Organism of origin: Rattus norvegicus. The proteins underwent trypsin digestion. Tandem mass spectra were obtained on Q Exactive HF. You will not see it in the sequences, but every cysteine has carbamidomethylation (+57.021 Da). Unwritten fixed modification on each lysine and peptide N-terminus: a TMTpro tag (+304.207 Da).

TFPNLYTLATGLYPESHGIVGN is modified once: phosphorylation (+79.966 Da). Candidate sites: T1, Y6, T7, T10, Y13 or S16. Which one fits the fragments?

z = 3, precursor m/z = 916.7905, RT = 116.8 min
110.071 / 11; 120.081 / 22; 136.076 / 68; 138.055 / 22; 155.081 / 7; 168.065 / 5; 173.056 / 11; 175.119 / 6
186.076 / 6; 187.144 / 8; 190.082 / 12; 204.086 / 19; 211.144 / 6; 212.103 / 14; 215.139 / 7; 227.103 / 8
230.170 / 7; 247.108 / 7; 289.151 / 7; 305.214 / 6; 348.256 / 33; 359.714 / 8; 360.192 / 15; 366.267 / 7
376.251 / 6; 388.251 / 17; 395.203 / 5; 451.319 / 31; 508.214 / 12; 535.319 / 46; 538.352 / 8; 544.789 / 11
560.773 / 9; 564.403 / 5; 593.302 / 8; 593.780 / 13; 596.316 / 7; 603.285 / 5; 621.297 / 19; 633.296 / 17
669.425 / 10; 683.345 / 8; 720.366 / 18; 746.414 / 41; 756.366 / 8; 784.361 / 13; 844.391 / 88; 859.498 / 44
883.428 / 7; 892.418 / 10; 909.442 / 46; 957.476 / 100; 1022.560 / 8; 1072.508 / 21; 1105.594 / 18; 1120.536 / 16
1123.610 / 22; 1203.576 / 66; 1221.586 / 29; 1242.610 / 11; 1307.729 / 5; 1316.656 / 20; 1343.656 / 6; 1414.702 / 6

ion(s): b2 at 633.296, b4 at 844.391 and b5 at 957.476 | fits: T1 | does not fit: Y6. ion(s): b2 at 633.296, b4 at 844.391 and b5 at 957.476 | fits: T1 | does not fit: T7. Ion evidence (b2 at 633.296, b4 at 844.391 and b5 at 957.476) fits T1, not T10. T1 bears the modification, and the peptide is T(+79.97)FPNLYTLATGLYPESHGIVGN.

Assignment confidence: 99%
Fragment ions: 957.476 b5 | 844.391 b4 | 136.076 Imm-Y | 1203.576 b7-H2O | 535.319 b2-H3PO4 | 909.442 y9 | 859.498 b5-H3PO4 | 746.414 b4-H3PO4 | 1221.586 b7 | 120.081 Imm-F | 1123.610 b7-H3PO4 | 1072.508 y10 | 1316.656 b8-H2O | 621.297 int(PESHGI) | 633.296 b2 | 1120.536 b6 | 212.103 int(PN) | 508.214 int(PESHG) | 190.082 y2 | 110.071 Imm-H | 1242.610 y12 | 173.056 y2-NH3 | 892.418 y9-NH3 | 1022.560 b6-H3PO4 | 227.103 int(PE) | 683.345 y7 | 187.144 int(TL-CO) | 593.302 y11++ | 289.151 y3 | 215.139 int(TL) | 596.316 y6 | 1343.656 y13 | 305.214 intact tag | 1414.702 y14 | 1307.729 b9-H3PO4 | 395.203 int(SHGI)